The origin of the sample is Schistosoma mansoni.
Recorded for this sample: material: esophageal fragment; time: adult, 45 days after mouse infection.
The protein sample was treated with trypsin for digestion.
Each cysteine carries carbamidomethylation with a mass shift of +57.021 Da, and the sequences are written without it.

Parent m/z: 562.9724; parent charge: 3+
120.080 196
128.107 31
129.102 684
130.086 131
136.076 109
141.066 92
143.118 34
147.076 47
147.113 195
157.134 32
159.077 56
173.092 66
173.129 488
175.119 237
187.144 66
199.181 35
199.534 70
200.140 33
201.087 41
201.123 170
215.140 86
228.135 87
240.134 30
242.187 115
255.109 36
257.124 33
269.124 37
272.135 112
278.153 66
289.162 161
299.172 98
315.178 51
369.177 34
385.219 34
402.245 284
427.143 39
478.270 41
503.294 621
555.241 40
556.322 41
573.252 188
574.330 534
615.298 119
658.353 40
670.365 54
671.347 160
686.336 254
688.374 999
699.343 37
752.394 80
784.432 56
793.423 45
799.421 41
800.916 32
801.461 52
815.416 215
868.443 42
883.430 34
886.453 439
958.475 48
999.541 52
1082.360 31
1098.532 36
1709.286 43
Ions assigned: 175.119 y1, 289.162 y2, 402.245 y3, 503.294 y4, 574.330 y5, 688.374 y6, 801.461 y7, 201.123 b2, 815.416 b7, 886.453 b8, 999.541 b9, 272.135 y2-NH3, 385.219 y3-NH3, 556.322 y5-H2O, 670.365 y6-H2O, 671.347 y6-NH3, 784.432 y7-NH3, 868.443 b8-H2O, 173.129 a2, 173.092 int. AT, 187.144 int. TI-CO, 200.140 int. LN-CO, 215.140 int. TI, 228.135 int. LN, 242.187 int. LK, 299.172 int. ALN
Peptide call: SILKEEDALNATINR
Probability: 99%
Mods: none | Formula: C71H123N21O26 | Calculated mass: 1685.8948 Da | Error: +0.3 ppm | Share of listed intensity explained: 62%